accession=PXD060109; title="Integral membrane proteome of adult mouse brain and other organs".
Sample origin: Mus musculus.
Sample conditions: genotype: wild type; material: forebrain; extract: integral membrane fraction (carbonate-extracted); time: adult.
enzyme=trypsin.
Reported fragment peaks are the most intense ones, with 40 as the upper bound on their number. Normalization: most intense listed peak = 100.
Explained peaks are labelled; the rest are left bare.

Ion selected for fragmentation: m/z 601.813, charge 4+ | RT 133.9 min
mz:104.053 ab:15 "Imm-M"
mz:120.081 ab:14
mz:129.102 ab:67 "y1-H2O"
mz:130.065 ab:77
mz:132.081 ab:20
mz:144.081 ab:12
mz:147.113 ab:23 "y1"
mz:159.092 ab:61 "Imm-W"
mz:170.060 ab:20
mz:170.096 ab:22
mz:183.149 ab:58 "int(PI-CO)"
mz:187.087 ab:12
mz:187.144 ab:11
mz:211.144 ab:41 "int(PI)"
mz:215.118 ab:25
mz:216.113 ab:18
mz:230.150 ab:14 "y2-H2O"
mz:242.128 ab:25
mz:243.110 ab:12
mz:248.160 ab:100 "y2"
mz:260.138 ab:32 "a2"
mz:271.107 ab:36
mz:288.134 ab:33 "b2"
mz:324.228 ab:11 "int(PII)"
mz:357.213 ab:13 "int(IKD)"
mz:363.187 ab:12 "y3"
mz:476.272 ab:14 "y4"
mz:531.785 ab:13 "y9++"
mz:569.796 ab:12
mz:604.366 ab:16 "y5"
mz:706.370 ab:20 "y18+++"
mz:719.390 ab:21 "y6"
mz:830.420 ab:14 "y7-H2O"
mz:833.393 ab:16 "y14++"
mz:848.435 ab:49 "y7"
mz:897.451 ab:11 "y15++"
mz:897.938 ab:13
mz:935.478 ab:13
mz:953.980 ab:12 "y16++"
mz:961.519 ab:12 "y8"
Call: WTPIIKDIMEDTIEDKLDTK
Probability correct: 0.99
PTMs: none
Calculated mass: 2403.2243 Da
Cleavages seen: 13 of 19
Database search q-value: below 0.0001
From protein: Syntaxin-binding protein 1 (Stxbp1, O08599)
Organism: Mus musculus
Neutral mass: 2403.223 Da